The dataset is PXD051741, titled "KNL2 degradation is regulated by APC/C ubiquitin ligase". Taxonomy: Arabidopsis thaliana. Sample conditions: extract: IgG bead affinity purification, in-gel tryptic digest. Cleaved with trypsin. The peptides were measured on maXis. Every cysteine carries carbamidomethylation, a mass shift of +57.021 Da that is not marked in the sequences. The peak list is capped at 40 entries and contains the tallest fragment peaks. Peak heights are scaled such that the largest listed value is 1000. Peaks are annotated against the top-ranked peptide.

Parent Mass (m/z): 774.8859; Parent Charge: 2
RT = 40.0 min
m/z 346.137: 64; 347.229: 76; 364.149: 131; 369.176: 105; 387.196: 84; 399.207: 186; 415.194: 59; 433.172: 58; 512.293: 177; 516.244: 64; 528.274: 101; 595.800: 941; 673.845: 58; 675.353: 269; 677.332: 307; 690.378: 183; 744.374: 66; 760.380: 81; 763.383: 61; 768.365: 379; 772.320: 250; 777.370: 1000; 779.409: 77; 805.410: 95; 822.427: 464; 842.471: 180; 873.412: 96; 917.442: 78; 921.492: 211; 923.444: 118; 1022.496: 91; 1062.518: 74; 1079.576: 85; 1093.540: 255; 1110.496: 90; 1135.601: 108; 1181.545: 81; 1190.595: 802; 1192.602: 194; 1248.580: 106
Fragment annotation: 842.471 y8
Proposed peptide: YSLDNNPSSVLSPR (tentative, 60%)
Precursor neutral mass: 1547.757 Da